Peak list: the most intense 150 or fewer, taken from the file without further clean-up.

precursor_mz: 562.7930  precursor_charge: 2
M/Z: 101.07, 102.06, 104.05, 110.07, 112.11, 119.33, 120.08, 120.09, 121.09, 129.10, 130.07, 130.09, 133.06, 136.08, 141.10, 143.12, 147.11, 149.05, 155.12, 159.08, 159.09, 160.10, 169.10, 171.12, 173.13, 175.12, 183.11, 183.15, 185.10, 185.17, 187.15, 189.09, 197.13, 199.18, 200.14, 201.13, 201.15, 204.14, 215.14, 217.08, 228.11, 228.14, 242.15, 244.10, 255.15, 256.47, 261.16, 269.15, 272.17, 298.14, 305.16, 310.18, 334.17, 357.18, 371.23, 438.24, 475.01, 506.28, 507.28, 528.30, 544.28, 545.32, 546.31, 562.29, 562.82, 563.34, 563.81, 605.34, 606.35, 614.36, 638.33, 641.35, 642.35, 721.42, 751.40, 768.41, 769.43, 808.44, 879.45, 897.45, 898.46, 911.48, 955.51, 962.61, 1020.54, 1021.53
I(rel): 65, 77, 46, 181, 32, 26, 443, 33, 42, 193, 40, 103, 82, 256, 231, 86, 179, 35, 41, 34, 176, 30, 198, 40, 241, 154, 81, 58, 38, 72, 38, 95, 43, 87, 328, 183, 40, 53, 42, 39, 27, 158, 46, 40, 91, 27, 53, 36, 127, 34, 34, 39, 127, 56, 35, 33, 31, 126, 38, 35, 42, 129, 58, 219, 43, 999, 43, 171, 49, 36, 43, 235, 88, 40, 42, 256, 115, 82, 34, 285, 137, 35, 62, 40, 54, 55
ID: NLEYVSFPR - 99%
Elemental formula: C52H77N13O15 | Calculated mass: 1123.5662 Da | Precursor error: +4.7 ppm | Bonds covered: 6 of 8 | Protein match: Protein FMP25, mitochondrial (FMP25, Q08023) | Residues: 411-419 | Order not fixed by the main ion series: N1-L2, S6-F7
Fragment matches: {"120.08": "imm. F", "200.14": "a2", "897.45": "y7", "768.41": "y6", "136.08": "imm. Y", "605.34": "y5", "228.14": "b2", "175.12": "y1", "272.17": "y2", "506.28": "y4", "255.15": "y2-NH3", "102.06": "imm. E", "357.18": "b3", "606.35": "y5 iso1", "121.09": "imm. F iso1", "201.15": "a2 iso1", "507.28": "y4 iso1", "879.45": "y7-H2O"}

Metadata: Species: Saccharomyces cerevisiae. Conditions of this sample: material: mitochondria; genotype: fmp40 deletion; method: Orbitrap Exploris 480, DDA positive mode. Proteolytic enzyme: trypsin. Fragmentation method: HCD.